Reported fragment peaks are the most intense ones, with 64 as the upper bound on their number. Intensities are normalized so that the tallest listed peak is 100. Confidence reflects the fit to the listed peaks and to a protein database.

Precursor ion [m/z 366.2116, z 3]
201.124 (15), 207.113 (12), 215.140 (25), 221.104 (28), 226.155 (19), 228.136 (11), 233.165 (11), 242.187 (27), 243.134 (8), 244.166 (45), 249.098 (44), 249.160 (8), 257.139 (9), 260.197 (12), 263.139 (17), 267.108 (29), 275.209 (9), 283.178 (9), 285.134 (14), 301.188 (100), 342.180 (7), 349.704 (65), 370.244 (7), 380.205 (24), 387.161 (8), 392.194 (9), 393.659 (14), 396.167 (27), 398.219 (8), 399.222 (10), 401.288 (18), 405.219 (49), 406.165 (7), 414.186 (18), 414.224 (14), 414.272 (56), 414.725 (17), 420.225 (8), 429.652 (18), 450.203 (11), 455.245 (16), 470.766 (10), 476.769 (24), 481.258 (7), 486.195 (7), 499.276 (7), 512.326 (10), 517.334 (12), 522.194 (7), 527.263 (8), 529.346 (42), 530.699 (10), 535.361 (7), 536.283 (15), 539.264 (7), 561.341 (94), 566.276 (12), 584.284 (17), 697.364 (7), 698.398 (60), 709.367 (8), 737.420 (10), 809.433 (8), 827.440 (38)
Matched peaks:
244.17 → y2 +PK
301.19 → y3 +G
414.27 → y4 +L
561.34 → y5 +F
698.40 → y6 +H
349.70 → y6++
827.44 → y7 +E
414.22 → y7++
470.77 → y8++ +I
399.22 → b3 +[+57.0215]-VIE
536.28 → b4 +H
342.18 → b5++ +F
226.16 → y2-H2O
283.18 → y3-H2O
809.43 → y7-H2O
405.22 → y7-H2O++
242.19 → a2
215.14 → internal IE-CO
243.13 → internal IE
249.10 → internal EH-H2O
257.14 → internal HF-CO
267.11 → internal EH
285.13 → internal HF
398.22 → internal HFL
527.26 → internal IEHF
Best hit: [+57.0215]-VIEHFLGPK
Est. probability: 0.65
Observed mass: 1095.613 Da

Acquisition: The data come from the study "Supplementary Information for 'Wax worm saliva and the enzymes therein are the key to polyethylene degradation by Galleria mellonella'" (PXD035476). Organism: Galleria mellonella. Sample details: material: saliva; time: larva; medium: beeswax. For digestion, trypsin was used. The mass spectrometer was Q Exactive HF.